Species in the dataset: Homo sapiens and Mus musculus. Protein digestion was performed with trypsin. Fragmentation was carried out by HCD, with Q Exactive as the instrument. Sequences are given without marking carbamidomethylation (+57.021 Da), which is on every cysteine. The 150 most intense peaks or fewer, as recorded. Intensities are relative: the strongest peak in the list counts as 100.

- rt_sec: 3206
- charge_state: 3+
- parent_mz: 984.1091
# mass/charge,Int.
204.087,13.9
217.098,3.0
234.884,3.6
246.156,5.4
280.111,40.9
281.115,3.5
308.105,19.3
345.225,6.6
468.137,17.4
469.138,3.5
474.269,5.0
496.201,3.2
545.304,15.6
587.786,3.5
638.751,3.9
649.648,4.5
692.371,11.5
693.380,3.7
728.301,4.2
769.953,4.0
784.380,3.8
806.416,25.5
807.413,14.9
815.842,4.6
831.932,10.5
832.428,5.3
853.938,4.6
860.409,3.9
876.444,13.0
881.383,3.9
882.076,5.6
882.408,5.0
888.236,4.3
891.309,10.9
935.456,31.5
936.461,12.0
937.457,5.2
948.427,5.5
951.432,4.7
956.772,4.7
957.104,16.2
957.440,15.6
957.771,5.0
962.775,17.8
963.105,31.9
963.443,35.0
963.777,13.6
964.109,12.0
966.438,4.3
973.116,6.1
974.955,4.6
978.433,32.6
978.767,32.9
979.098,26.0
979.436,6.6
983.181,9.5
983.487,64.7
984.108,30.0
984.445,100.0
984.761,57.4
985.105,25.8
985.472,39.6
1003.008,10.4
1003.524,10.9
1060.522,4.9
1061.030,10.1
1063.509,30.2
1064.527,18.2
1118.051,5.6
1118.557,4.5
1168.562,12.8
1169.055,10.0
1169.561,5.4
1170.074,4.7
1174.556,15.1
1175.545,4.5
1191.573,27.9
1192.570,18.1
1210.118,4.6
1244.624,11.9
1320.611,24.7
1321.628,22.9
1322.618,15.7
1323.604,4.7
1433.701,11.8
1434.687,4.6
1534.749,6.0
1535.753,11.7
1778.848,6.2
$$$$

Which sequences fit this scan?
CFCM[+15.9949]TDDKVDKTLEQQENFAEVAR
Probability correct: 0.99

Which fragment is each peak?
246.156,y2
345.225,y3
474.269,y4
545.304,y5
692.371,y6
806.416,y7
935.456,y8
1063.509,y9
1191.573,y10
1320.611,y11
1433.701,y12
1534.749,y13
831.932,y14 2+
1003.008,y17 2+
1060.522,y18 2+
1118.051,y19 2+
1168.562,y20 2+
308.105,b2
468.137,b3
815.842,b13 2+
1174.556,y10-NH3
587.786,y10-NH3 2+
280.111,a2
962.775,precursor-CH4SO 3+
978.433,precursor-NH3 3+
984.108,precursor 3+
281.115,a2 iso1
469.138,b3 iso1
693.380,y6 iso1
807.413,y7 iso1
832.428,y14 2+ iso1
936.461,y8 iso1
937.457,y8 iso2
963.105,precursor-CH4SO 3+ iso1
963.443,precursor-CH4SO 3+ iso2
963.777,precursor-CH4SO 3+ iso3
978.767,precursor-NH3 3+ iso1
979.098,precursor-NH3 3+ iso2
979.436,precursor-NH3 3+ iso3
984.445,precursor 3+ iso1
1061.030,y18 2+ iso1
1118.557,y19 2+ iso1
1169.055,y20 2+ iso1
1169.561,y20 2+ iso2
1192.570,y10 iso1